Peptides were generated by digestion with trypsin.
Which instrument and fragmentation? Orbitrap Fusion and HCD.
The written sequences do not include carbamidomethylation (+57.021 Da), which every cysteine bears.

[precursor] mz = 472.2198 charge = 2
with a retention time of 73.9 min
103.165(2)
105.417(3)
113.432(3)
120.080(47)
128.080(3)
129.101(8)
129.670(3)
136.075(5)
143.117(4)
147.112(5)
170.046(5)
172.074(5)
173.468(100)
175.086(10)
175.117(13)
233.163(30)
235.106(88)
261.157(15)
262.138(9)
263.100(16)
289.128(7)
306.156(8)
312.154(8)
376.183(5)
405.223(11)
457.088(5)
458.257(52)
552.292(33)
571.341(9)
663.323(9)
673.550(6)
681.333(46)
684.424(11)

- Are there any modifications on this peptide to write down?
  No, none.

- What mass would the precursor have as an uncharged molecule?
  With 1.00728 as the proton mass, (m/z − 1.00728) × 2 = 942.425 Da.

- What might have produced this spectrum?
  DFEFVMR
Posterior probability: 99%
Also possible: nothing close

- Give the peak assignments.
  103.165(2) ?
105.417(3) ?
113.432(3) ?
120.080(47) immonium F
128.080(3) ?
129.101(8) ?
129.670(3) ?
136.075(5) ?
143.117(4) ?
147.112(5) ?
170.046(5) ?
172.074(5) ?
173.468(100) ?
175.086(10) ?
175.117(13) y1
233.163(30) ?
235.106(88) a2
261.157(15) ?
262.138(9) ?
263.100(16) b2
289.128(7) y2-NH3
306.156(8) y2
312.154(8) ?
376.183(5) int(EFV)
405.223(11) y3
457.088(5) ?
458.257(52) ?
552.292(33) y4
571.341(9) ?
663.323(9) y5-H2O
673.550(6) ?
681.333(46) y5
684.424(11) ?

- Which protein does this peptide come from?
  Forkhead box protein K1 (H4Q32_009887, A0ABQ8MTF2), residues 94 to 100 (other genes whose proteins hold it: 1).